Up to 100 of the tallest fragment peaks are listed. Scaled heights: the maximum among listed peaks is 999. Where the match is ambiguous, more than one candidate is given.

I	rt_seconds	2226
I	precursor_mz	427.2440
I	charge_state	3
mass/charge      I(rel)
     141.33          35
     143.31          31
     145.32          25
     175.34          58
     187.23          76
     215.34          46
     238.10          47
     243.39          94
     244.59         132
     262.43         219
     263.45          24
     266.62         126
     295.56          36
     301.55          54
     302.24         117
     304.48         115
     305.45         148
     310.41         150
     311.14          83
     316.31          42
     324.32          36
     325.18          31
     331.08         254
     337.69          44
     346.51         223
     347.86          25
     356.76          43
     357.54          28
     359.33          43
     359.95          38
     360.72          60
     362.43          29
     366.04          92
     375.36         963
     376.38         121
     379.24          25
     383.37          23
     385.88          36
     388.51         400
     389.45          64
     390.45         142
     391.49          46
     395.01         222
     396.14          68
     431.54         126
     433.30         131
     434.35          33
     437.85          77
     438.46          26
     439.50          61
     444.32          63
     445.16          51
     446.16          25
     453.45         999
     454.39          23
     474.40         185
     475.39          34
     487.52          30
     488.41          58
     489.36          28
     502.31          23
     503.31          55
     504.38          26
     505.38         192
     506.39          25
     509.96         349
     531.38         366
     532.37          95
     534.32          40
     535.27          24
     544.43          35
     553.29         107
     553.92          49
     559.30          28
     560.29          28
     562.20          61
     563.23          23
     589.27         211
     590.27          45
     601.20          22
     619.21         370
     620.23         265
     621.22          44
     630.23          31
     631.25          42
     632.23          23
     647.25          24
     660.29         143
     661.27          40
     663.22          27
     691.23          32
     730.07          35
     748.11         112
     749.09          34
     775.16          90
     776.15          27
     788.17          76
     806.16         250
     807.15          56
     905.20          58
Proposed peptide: (itraq8)-TVDADVLSR (probable, 95%)
Error: +1.2 ppm
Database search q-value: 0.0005
Source protein: BOS complex subunit NCLN (Ncln, Q5XIA1)
Precursor neutral mass: 1278.710 Da
Order not shown by the fragments: T1-V2
Peak labels: 331.08: y6++, 346.51: b4++, 375.36: y3, 376.38: y3 13C, 388.51: y7++, 453.45: b6++, 474.40: y4, 475.39: y4 13C, 505.38: b2, 506.39: b2 13C, 509.96: b7++, 553.29: b8++, 589.27: y5, 590.27: y5 13C, 660.29: y6, 661.27: y6 13C

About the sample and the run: Derived from Rattus rattus. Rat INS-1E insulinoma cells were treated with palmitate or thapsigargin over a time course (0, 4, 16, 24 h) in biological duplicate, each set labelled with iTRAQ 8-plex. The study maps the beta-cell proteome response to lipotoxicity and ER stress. Sample conditions: material: INS-1E insulinoma cells; strain: INS-1E. For digestion, trypsin was used. Instrument and fragmentation method: LTQ Orbitrap Velos, CID. MS2 resolution: low (0.5 m/z tolerance).